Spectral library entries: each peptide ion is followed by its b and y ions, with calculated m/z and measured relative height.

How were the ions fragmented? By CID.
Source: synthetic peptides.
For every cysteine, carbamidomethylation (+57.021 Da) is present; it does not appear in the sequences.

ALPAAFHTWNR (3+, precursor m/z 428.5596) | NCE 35
BEGIN PEAKS
175.119 1 (y1)
185.128 7 (b2)
282.181 1 (b3)
289.162 1 (y2)
353.218 1 (b4)
354.695 1 (b7²⁺)
357.178 1 (y5²⁺)
405.219 1 (b8²⁺)
466.230 1 (y7²⁺)
475.241 1 (y3)
501.749 1 (y8²⁺)
550.275 100 (y9²⁺)
576.289 1 (y4)
END PEAKS

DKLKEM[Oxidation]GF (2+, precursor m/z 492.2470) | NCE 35
BEGIN PEAKS
166.086 6 (y1)
223.108 10 (y2)
244.129 18 (b2)
307.679 1 (b5²⁺)
314.144 1 (y5²⁺)
357.213 22 (b3)
370.143 10 (y3)
370.686 10 (y6²⁺)
409.707 8 (b7²⁺)
485.308 1 (b4)
499.186 6 (y4)
614.351 8 (b5)
627.281 51 (y5)
740.365 100 (y6)
761.386 7 (b6)
818.408 5 (b7)
868.460 1 (y7)
END PEAKS

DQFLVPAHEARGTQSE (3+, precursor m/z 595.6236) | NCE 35
BEGIN PEAKS
235.092 2 (y2)
244.093 23 (b2)
339.164 1 (y6²⁺)
363.151 2 (y3)
391.161 15 (b3)
439.204 1 (y8²⁺)
454.735 1 (b8²⁺)
464.199 2 (y4)
504.245 11 (b4)
507.734 8 (y9²⁺)
519.256 3 (b9²⁺)
543.252 4 (y10²⁺)
554.775 1 (b10²⁺)
603.314 4 (b5)
632.825 4 (b11²⁺)
641.313 36 (y12²⁺)
661.336 1 (b12²⁺)
677.321 2 (y6)
697.855 42 (y13²⁺)
700.366 1 (b6)
748.358 4 (y7)
771.389 100 (y14²⁺)
771.404 100 (b7)
775.889 11 (b14²⁺)
819.405 19 (b15²⁺)
835.418 1 (y15²⁺)
877.401 3 (y8)
908.462 1 (b8)
1014.460 1 (y9)
1037.505 1 (b9)
1085.497 1 (y10)
1182.550 1 (y11)
END PEAKS

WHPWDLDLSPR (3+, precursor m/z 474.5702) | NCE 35
BEGIN PEAKS
136.589 1 (y2²⁺)
175.119 6 (y1)
180.106 2 (y3²⁺)
211.103 1 (b3²⁺)
236.648 13 (y4²⁺)
272.172 26 (y2)
294.161 13 (y5²⁺)
304.142 1 (b4²⁺)
324.146 8 (b2)
350.703 13 (y6²⁺)
359.204 77 (y3)
361.656 7 (b5²⁺)
408.217 3 (y7²⁺)
418.198 70 (b6²⁺)
421.198 2 (b3)
472.288 1 (y4)
501.256 2 (y8²⁺)
532.253 100 (b8²⁺)
549.783 6 (y9²⁺)
575.769 19 (b9²⁺)
587.315 54 (y5)
607.278 5 (b4)
618.312 1 (y10²⁺)
700.399 2 (y6)
722.305 24 (b5)
815.426 1 (y7)
835.389 15 (b6)
950.416 14 (b7)
1063.500 1 (b8)
1150.532 1 (b9)
END PEAKS